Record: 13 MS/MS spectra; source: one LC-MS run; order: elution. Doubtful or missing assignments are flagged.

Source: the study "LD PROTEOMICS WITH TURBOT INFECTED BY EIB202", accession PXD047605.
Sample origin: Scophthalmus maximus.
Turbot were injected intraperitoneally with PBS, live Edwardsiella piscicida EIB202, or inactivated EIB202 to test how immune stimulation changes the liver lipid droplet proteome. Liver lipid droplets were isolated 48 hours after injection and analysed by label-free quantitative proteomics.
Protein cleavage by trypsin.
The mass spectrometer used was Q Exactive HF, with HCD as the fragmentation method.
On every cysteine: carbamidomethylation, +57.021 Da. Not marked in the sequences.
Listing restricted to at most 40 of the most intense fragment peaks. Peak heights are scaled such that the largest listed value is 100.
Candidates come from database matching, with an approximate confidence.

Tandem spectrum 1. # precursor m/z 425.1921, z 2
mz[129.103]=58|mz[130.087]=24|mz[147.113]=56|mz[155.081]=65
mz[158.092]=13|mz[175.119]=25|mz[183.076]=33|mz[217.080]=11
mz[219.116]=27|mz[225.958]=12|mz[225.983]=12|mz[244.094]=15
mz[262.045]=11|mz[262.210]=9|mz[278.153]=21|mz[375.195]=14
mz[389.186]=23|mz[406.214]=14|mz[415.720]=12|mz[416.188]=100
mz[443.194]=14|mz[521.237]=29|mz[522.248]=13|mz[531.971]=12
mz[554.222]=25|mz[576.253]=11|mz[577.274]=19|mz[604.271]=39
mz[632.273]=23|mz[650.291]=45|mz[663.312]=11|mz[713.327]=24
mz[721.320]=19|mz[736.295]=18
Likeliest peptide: QAEDQMK
Confidence: almost certain
Fragment ions: 147.113 is y1, 278.153 is y2, 406.214 is y3, 521.237 is y4, 650.291 is y5, 721.320 is y6, 129.103 is y1-18, 130.087 is y1-17, 389.186 is y3-17, 632.273 is y5-18, 183.076 is b2-17, 554.222 is b5-18, 416.188 is precursor-18^2, 244.094 is DQ internal

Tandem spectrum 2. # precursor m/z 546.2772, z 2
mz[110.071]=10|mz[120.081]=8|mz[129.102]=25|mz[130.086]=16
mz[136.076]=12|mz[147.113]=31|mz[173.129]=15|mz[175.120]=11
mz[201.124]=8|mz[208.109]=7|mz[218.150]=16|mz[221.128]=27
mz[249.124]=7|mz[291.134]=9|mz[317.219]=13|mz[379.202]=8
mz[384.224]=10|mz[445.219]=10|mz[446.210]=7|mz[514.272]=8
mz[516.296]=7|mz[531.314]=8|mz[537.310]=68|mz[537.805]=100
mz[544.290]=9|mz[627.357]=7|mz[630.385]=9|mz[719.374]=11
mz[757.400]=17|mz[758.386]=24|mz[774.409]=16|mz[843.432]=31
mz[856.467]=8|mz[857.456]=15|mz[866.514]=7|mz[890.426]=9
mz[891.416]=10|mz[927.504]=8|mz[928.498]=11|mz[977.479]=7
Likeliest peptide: TFSELTTHR
Confidence: almost certain
Fragment ions: 175.120 is y1, 514.272 is y4, 627.357 is y5, 843.432 is y7, 249.124 is b2, 221.128 is a2, 110.071 is immonium H, 120.081 is immonium F

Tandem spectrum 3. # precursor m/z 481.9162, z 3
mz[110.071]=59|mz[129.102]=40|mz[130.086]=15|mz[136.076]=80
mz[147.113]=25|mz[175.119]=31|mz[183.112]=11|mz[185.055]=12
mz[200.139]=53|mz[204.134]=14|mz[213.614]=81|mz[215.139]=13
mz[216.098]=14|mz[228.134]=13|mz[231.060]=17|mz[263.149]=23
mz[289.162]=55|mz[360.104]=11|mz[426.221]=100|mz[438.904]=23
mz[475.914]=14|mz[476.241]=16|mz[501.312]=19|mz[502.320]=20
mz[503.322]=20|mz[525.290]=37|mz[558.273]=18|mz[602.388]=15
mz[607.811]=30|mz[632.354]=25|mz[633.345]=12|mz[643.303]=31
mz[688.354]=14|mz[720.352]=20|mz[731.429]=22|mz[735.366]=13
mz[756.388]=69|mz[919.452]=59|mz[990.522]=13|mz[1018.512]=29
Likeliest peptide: EIRDELYVHGGR
Confidence: almost certain
Fragment ions: 175.119 is y1, 289.162 is y3, 426.221 is y4, 213.614 is y4^2, 525.290 is y5, 263.149 is y5^2, 688.354 is y6, 438.904 is y11^3, 643.303 is b5, 756.388 is b6, 919.452 is b7, 1018.512 is b8, 215.139 is a2, 990.522 is a8, 475.914 is precursor-18^3, 476.241 is precursor-17^3, 110.071 is immonium H, 136.076 is immonium Y

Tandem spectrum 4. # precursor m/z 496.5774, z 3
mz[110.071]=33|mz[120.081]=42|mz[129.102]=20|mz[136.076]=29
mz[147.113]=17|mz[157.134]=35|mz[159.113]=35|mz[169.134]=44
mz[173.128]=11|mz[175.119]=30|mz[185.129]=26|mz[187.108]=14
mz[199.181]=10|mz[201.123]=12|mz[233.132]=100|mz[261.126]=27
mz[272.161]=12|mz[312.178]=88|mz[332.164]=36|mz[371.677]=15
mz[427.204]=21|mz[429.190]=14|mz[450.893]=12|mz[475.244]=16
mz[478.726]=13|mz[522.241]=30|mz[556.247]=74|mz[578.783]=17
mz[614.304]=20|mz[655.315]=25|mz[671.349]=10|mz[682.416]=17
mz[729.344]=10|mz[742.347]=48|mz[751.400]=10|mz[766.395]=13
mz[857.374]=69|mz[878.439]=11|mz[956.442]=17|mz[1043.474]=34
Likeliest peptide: M[Oxidation]IALSVDSVEDHR
Confidence: almost certain
Fragment ions: 175.119 is y1, 312.178 is y2, 427.204 is y3, 556.247 is y4, 655.315 is y5, 742.347 is y6, 371.677 is y6^2, 857.374 is y7, 429.190 is y7^2, 956.442 is y8, 478.726 is y8^2, 1043.474 is y9, 522.241 is y9^2, 578.783 is y10^2, 614.304 is y11^2, 261.126 is b2, 332.164 is b3, 233.132 is a2, 475.244 is precursor-64^3, 157.134 is IA-28 internal, 159.113 is SV-28 internal, 173.128 is LS-28 internal, 185.129 is IA internal, 187.108 is SV internal, 201.123 is LS internal, 272.161 is ALS internal, 110.071 is immonium H

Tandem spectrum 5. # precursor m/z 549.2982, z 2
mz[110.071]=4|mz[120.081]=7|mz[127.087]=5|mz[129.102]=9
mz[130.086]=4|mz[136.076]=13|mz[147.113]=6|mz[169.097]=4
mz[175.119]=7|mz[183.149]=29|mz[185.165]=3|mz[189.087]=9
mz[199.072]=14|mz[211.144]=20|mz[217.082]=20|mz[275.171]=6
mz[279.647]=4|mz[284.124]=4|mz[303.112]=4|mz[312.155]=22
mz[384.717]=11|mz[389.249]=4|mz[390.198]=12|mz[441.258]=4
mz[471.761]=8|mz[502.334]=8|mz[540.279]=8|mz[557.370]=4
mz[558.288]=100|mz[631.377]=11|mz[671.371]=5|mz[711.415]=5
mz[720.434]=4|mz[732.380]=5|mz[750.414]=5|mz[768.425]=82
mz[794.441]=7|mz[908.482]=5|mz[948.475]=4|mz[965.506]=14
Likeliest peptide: DTIPIPADGAK
Confidence: almost certain
Fragment ions: 147.113 is y1, 275.171 is y3, 390.198 is y4, 558.288 is y6, 279.647 is y6^2, 671.371 is y7, 768.425 is y8, 384.717 is y8^2, 441.258 is y9^2, 217.082 is b2, 129.102 is y1-18, 130.086 is y1-17, 540.279 is y6-18, 750.414 is y8-18, 199.072 is b2-18, 312.155 is b3-18, 189.087 is a2, 169.097 is PA internal, 183.149 is IP-28 internal, 211.144 is IP internal, 284.124 is PAD internal
Probably mixed in: MGNYEILTR (2+), giving 175.119 is y1, 303.112 is b3, 389.249 is y3, 502.334 is y4, 631.377 is y5, 794.441 is y6, 908.482 is y7, 965.506 is y8

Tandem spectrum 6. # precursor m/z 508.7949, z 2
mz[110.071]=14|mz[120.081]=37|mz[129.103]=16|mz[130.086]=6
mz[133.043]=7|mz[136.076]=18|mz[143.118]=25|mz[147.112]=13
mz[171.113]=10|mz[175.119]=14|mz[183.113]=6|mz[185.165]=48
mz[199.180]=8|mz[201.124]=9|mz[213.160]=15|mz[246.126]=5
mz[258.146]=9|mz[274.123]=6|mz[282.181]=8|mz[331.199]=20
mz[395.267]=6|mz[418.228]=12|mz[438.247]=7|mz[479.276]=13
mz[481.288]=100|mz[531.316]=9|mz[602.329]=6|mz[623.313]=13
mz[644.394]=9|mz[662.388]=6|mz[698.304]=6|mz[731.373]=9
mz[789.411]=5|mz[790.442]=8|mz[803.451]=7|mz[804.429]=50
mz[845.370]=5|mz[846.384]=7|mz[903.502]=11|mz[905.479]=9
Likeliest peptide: IVCLLSPSK
Confidence: almost certain
Fragment ions: 147.112 is y1, 331.199 is y3, 418.228 is y4, 531.316 is y5, 644.394 is y6, 804.429 is y7, 903.502 is y8, 213.160 is b2, 129.103 is y1-18, 130.086 is y1-17, 185.165 is a2, 133.043 is immonium C(cam)

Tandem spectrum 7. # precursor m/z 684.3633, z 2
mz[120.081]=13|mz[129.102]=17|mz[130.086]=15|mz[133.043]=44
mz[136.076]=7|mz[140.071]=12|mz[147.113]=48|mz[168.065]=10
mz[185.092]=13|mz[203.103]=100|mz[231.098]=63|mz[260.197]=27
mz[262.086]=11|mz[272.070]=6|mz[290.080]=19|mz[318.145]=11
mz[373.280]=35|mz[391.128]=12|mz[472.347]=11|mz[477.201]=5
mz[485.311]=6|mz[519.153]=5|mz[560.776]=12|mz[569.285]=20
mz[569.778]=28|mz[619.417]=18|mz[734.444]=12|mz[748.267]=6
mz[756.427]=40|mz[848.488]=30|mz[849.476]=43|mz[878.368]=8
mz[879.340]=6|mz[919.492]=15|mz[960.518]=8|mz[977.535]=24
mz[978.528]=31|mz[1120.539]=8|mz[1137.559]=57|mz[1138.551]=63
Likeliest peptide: FSTLYPSSPLAGK
Confidence: highly likely
Fragment ions: 147.113 is y1, 485.311 is y5, 756.427 is y8, 919.492 is y9, 129.102 is y1-18, 130.086 is y1-17, 318.145 is b3-18, 120.081 is immonium F, 136.076 is immonium Y
Probably mixed in: TECENDFVLIK (2+), giving 231.098 is b2, 260.197 is y2, 373.280 is y3, 391.128 is b3, 472.347 is y4, 619.417 is y5, 734.444 is y6, 848.488 is y7, 977.535 is y8, 1137.559 is y9

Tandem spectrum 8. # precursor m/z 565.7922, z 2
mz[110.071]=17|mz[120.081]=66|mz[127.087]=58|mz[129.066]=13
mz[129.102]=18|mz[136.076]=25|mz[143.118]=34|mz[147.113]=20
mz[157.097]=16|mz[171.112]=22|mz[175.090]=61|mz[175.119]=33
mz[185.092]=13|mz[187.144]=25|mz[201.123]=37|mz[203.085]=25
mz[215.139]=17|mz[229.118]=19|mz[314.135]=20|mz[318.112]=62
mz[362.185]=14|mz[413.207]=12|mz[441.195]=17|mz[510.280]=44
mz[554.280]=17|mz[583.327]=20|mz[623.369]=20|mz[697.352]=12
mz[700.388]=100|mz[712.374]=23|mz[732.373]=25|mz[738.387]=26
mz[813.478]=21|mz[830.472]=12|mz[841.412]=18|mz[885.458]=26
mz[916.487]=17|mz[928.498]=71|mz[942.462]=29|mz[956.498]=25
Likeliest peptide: AMDLPEDVIK
Confidence: highly likely
Fragment ions: 147.113 is y1, 700.388 is y6, 813.478 is y7, 928.498 is y8, 203.085 is b2, 318.112 is b3, 129.102 is y1-18, 175.090 is a2, 441.195 is PEDV internal, 554.280 is PEDVI internal
Probably mixed in: AGQQGLSVAFDLPTHR (3+), giving 129.066 is b2, 175.119 is y1, 510.280 is y4, 738.387 is y6, 885.458 is y7, 956.498 is y8

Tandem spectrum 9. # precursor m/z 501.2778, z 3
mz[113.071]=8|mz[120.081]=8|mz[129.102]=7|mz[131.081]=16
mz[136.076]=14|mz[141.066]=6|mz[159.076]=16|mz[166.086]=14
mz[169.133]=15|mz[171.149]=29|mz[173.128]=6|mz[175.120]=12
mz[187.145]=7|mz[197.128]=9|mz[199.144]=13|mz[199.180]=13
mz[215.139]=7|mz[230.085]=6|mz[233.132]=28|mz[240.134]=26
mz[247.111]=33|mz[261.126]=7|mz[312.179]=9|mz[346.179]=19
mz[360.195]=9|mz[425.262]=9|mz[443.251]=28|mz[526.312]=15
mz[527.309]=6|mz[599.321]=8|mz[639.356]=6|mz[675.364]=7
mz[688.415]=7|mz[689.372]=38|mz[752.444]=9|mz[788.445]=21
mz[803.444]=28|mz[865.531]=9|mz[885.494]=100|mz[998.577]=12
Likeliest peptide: GTVVM[Oxidation]IPVYTLHR
Confidence: almost certain
Fragment ions: 175.120 is y1, 312.179 is y2, 425.262 is y3, 526.312 is y4, 689.372 is y5, 788.445 is y6, 885.494 is y7, 443.251 is y7^2, 998.577 is y8, 159.076 is b2, 141.066 is b2-18, 240.134 is b3-18, 599.321 is b6-18, 131.081 is a2, 169.133 is PV-28 internal, 171.149 is VV-28 internal, 187.145 is TL-28 internal, 197.128 is PV internal, 199.144 is VV internal, 215.139 is TL internal, 233.132 is M[Oxidation]I-28 internal, 247.111 is VM[Oxidation] internal, 261.126 is M[Oxidation]I internal, 346.179 is VVM[Oxidation] internal, 360.195 is VM[Oxidation]I internal, 136.076 is immonium Y

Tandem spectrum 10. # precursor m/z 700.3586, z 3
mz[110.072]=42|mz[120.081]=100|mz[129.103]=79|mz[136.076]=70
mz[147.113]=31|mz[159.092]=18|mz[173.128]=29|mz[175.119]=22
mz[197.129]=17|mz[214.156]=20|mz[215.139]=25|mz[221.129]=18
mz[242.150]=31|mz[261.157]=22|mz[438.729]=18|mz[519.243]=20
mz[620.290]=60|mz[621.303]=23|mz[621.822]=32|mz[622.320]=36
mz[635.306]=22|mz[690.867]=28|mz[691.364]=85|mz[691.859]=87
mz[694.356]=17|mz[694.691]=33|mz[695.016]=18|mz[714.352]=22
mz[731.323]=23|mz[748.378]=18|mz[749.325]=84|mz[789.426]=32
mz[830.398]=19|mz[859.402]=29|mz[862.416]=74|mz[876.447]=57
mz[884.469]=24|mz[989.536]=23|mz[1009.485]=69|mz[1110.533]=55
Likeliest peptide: YKDVELQLTFLETEENK
Confidence: almost certain
Fragment ions: 147.113 is y1, 261.157 is y2, 519.243 is y4, 620.290 is y5, 749.325 is y6, 862.416 is y7, 1009.485 is y8, 1110.533 is y9, 635.306 is b5, 876.447 is b7, 438.729 is b7^2, 989.536 is b8, 129.103 is y1-18, 731.323 is y6-18, 694.356 is precursor-18^3, 694.691 is precursor-17^3, 197.129 is LT-18 internal, 214.156 is LQ-28 internal, 215.139 is LT internal, 242.150 is LQ internal, 120.081 is immonium F, 136.076 is immonium Y

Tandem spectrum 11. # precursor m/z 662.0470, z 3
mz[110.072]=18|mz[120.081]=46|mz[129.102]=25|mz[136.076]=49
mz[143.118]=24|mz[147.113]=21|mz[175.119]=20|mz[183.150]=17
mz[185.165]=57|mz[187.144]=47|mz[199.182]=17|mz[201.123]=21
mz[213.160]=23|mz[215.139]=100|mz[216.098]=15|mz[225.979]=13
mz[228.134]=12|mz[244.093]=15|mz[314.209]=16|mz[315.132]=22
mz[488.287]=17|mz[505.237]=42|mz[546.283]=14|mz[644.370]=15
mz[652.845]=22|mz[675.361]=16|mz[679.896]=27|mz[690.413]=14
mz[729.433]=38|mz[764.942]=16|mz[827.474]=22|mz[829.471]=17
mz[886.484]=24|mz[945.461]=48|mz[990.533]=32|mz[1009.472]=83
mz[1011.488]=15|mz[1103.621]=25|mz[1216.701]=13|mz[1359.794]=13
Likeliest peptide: VLNEAVAALLYHTITLSR
Confidence: almost certain
Fragment ions: 175.119 is y1, 690.413 is y6, 827.474 is y7, 990.533 is y8, 1103.621 is y9, 1216.701 is y10, 644.370 is y11^2, 679.896 is y12^2, 729.433 is y13^2, 764.942 is y14^2, 829.471 is y15^2, 886.484 is y16^2, 213.160 is b2, 185.165 is a2, 315.132 is NEA internal, 110.072 is immonium H, 136.076 is immonium Y

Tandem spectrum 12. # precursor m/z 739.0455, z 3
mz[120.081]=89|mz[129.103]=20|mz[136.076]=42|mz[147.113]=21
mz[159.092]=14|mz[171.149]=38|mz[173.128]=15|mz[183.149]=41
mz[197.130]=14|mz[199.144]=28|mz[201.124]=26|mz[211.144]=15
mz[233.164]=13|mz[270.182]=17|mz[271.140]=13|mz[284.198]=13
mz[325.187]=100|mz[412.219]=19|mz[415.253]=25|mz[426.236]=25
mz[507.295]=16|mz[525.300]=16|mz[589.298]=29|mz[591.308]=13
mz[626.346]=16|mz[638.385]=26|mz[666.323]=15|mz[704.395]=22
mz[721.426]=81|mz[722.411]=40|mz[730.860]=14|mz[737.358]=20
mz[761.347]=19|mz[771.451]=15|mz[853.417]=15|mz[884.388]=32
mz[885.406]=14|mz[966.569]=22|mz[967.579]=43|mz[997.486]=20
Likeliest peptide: VVAAQVASMITFLM[Oxidation]ANYNQK
Confidence: highly likely
Fragment ions: 147.113 is y1, 666.323 is y5, 737.358 is y6, 884.388 is y7, 997.486 is y8, 199.144 is b2, 270.182 is b3, 129.103 is y1-18, 171.149 is a2, 271.140 is AAQ internal, 120.081 is immonium F, 136.076 is immonium Y

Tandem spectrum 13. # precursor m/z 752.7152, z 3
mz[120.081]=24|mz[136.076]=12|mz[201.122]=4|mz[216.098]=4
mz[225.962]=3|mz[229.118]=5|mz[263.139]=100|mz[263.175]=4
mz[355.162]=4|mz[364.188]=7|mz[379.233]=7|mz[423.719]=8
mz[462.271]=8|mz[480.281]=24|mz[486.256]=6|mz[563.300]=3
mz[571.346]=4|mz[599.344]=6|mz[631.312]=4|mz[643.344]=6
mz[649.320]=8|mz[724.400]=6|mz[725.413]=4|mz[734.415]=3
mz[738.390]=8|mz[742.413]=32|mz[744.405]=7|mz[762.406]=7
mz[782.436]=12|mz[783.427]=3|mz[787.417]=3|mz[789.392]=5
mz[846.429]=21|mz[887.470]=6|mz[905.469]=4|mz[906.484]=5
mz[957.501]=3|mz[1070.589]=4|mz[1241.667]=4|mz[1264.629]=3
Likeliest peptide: FGSSPLGQLYNVFPWLM[Oxidation]QR
Confidence: about even
Fragment ions: 563.300 is y4, 846.429 is y6, 423.719 is y6^2, 887.470 is b9, 782.436 is y6-64, 120.081 is immonium F, 136.076 is immonium Y